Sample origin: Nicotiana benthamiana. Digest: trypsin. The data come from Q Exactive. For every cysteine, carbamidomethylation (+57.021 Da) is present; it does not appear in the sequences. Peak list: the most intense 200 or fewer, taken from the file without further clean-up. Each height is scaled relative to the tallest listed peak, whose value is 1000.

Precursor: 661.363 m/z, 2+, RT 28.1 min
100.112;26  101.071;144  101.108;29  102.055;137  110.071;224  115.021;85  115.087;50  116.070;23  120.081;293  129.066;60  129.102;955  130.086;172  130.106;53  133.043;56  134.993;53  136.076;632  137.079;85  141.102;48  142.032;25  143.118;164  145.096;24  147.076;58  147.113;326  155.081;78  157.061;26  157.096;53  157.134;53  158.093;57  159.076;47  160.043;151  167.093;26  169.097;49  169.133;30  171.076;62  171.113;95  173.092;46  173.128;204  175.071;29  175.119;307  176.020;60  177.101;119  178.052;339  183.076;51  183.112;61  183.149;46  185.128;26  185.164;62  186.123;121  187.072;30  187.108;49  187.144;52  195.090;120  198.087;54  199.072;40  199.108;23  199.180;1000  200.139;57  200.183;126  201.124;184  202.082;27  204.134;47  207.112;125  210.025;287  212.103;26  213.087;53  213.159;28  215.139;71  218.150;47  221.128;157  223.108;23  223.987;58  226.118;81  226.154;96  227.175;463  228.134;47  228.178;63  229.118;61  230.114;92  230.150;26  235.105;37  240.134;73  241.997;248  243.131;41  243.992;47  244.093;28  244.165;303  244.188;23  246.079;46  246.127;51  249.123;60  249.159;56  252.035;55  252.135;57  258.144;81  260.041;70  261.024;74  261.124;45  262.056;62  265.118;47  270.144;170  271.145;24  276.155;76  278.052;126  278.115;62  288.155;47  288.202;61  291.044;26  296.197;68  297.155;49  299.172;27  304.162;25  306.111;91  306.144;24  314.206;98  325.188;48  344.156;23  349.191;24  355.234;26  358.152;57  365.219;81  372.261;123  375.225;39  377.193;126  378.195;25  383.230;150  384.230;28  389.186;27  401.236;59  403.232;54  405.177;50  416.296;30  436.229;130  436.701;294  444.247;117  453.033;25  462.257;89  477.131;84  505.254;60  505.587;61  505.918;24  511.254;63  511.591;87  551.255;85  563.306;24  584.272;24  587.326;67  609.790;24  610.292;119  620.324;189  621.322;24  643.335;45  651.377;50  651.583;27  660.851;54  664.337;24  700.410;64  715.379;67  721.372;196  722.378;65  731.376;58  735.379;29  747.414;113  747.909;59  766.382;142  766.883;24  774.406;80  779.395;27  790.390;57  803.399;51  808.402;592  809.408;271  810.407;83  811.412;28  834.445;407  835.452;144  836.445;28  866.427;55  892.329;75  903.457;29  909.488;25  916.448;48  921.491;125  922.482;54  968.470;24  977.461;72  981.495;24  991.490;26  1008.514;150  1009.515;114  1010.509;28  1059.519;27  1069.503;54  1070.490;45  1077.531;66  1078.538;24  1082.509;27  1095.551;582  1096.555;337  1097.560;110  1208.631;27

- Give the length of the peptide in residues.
  Number of residues: 13.

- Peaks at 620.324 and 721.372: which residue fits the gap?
  Delta = 101.048; match: threonine (T) (residue mass 101.048).

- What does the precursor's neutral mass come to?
  1320.711 Da, i.e. (m/z − 1.00728) × 2.

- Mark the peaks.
  y1 +K 147.113
y2 +E 276.155
y3 +V 375.225
y4 +S 462.257
y5 +T 563.306
y6 +G 620.324
y7 +T 721.372
y8 +S 808.402
y9 +I 921.491
y10 +S 1008.514
y11 +S 1095.551
y12 +L 1208.631
b2 +LL 227.175
b3 +S 314.206
b4 +S 401.236
y1-H2O 129.102
y1-NH3 130.086
y2-H2O 258.144
y4-H2O 444.247
y8-H2O 790.390
y10-NH3 991.490
y11-H2O 1077.531
b3-H2O 296.197
b4-H2O 383.230
a2 199.180
int LSS-H2O 270.144
int LSS 288.155
Imm-K 101.108
Imm-E 102.055
y1-H2O isotope 130.106
a2 isotope 200.183
b2 isotope 228.178
int LSS-H2O isotope 271.145
b4-H2O isotope 384.230
y6 isotope 621.322
y7 isotope 722.378
y8 isotope 809.408
y8 2nd isotope 810.407
y8 3rd isotope 811.412
y10 isotope 1009.515
y10 2nd isotope 1010.509
y11-H2O isotope 1078.538
y11 isotope 1096.555
y11 2nd isotope 1097.560

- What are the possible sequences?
  LLSSISTGTSVEK
Estimated confidence: 0.99

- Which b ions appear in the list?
  b2, b3 and b4.